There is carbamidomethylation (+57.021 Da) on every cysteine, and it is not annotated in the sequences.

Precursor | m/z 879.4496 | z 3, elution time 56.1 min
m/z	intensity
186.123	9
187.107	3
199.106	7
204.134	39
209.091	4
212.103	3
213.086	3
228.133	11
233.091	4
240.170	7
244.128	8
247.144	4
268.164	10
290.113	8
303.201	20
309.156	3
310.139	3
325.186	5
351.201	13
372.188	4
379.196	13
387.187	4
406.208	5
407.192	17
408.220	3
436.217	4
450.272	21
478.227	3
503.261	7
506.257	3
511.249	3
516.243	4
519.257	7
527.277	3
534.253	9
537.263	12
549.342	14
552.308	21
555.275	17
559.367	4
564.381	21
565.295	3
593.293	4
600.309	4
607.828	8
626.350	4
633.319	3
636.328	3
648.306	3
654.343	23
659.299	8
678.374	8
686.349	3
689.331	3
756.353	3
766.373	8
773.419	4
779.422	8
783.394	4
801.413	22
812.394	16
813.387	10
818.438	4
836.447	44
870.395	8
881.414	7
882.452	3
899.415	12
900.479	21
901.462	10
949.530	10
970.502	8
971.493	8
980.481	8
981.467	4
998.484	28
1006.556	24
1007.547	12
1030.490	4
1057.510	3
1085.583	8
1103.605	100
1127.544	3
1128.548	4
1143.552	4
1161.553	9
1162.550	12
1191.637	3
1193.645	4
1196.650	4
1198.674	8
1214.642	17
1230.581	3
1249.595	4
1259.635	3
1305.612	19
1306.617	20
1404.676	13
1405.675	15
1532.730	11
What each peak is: y2 +GK = 204.134; y3 +V = 303.201; y4 +F = 450.272; y5 +V = 549.342; y6 +E = 678.374; y7 +T = 779.422; y8 +G = 836.447; y9 +I = 949.530; y10 +G = 1006.556; y11 +P = 1103.605; y11(2+) = 552.308; b4 = 406.208; b5 +P = 503.261; b6 +P = 600.309; b8 +PD = 812.394; b9 +S = 899.415; b10 +V = 998.484; b11 +Y = 1161.553; b13 +SG = 1305.612; b14 +V = 1404.676; b15 +Q = 1532.730; y2-H2O = 186.123; y2-NH3 = 187.107; y8-H2O = 818.438; y11-H2O = 1085.583; y12-NH3 = 1214.642; y12-NH3(2+) = 607.828; b9-H2O = 881.414; b10-H2O = 980.481; b10-NH3 = 981.467; b11-H2O = 1143.552; b12-H2O = 1230.581; a10 = 970.502; int. GGP = 212.103; int. PD = 213.086; int. VQ = 228.133; int. SGV = 244.128; int. VF = 247.144; int. PGI = 268.164; int. GGPP = 309.156; int. PPD = 310.139; int. VQP = 325.186; int. SGVQ = 372.188; int. GTEV = 387.187; int. PPPD = 407.192; int. PGIGTE = 555.275; int. PPPDSV = 593.293; int. PPDSVY = 659.299; b11+i = 1162.550; b13+i = 1306.617; b14+i = 1405.675
Top hit: KYGGPPPDSVYSGVQPGIGTEVFVGK via the M+1 peak, good, 90%
Modifications: none
Formula: C121H183N29O37
Calculated mass: 2634.3330 Da
Cleavages seen: 19 of 25
Protein's organism: Homo sapiens
Order not fixed by the main ion series: K1-G4, P7-D8, S12-G13, G25-K26

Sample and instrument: The specimen is from Homo sapiens. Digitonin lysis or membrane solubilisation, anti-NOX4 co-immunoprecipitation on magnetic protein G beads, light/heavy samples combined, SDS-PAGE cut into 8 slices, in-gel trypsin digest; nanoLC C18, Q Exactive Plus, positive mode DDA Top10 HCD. Conditions of this sample: strain: HEK293; material: NOX4 co-immunoprecipitate from cell lysate; treatment: bait: anti-NOX4 antibody; mixed: NOX4 overexpressing versus control HEK293 cells; fraction: gel slice 07. The protein sample was treated with trypsin for digestion. Note that fragmentation was by HCD.